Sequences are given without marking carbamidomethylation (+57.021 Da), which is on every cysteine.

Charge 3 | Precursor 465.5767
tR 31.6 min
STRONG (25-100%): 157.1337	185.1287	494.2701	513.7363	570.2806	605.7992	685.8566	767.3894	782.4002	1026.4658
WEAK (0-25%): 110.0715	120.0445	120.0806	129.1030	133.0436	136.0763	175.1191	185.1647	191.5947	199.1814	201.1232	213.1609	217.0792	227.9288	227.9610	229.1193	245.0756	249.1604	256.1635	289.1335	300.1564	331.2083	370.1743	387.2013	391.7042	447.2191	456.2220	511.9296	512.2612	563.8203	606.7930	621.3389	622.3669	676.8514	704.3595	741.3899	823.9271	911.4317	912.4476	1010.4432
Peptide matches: {"ALALDECKYGVR": "high, 99%"}
Mods: only the fixed ones | Error: +4.2 ppm | Explained intensity: 64% | Source protein: Dehydrogenase/reductase SDR family member 4 (HSD17B14, G5BAH2) | Residues: 167-178 | Measured neutral mass: 1393.708 Da
Fragment assignments: 133.0436 C(cam) immonium; 136.0763 Y immonium; 157.1337 a2; 175.1191 y1; 185.1287 b2; 201.1232 int. LD-28; 229.1193 int. LD; 245.0756 int. DE; 256.1635 b3; 289.1335 int. CK; 300.1564 int. ALD; 331.2083 y3; 391.7042 y6^2+; 447.2191 y7-18^2+; 456.2220 y7^2+; 494.2701 y4; 513.7363 y8^2+; 570.2806 y9^2+; 605.7992 y10^2+; 622.3669 y5; 782.4002 y6; 911.4317 y7; 1026.4658 y8

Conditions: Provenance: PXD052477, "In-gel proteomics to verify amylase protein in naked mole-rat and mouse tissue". Species in the dataset: Mus musculus and Heterocephalus glaber. The sample: extract: in-gel tryptic digest. The proteins were cleaved with trypsin. Measured on Orbitrap Exploris 480 (HCD).